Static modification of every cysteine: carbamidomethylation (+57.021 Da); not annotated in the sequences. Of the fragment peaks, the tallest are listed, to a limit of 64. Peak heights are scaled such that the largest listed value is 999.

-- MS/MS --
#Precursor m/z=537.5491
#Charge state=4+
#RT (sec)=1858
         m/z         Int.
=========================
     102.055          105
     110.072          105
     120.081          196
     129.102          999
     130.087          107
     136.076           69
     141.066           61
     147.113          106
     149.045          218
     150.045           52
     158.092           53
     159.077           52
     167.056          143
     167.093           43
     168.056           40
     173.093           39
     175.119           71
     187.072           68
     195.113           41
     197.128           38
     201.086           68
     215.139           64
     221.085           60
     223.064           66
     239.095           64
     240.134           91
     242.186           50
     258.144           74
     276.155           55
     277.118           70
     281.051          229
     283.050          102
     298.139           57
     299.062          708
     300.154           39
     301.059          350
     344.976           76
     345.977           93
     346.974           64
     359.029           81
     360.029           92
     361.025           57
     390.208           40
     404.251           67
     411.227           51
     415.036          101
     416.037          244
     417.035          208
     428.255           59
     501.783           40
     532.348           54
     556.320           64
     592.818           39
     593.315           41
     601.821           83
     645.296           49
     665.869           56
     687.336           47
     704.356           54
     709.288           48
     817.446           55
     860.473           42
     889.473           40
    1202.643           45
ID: KGEIFELKAELNNEKKEK (0.99)
PTMs: none; Precursor error: +1.8 ppm; Share of listed intensity explained: 37%; Bonds covered: 10 of 17; Protein match: AP-2 complex subunit beta (AP2B1, P63010); Position in protein: 12-29; Observed mass: 2146.167 Da; Order not fixed by the main ion series: K1-I4, F5-E6, A9-E10, N12-E14
What each peak is: imm(E) = 102.055, imm(F) = 120.081, y1-H2O = 129.102, y1-NH3 = 130.087, y1 = 147.113, y2-H2O = 258.144, y2 = 276.155, b3-NH3 = 298.139, int GEI = 300.154, y3 = 404.251, b4-NH3 = 411.227, b4 = 428.255, y8^2 = 501.783, y4 = 532.348, y10-H2O^2 = 592.818, y10-NH3^2 = 593.315, y10^2 = 601.821, y11^2 = 665.869, b6-NH3 = 687.336, b6 = 704.356, b7 = 817.446, y14^2 = 860.473, y7 = 889.473, y10 = 1202.643

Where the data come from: Taxon: Homo sapiens. Recorded for this sample: material: primary fibroblasts; treatment: untreated control; extract: cytoplasmic fraction; method: LC-MS/MS data-dependent, Q Exactive, label-free. Digest: trypsin. The experiment used HCD for fragmentation.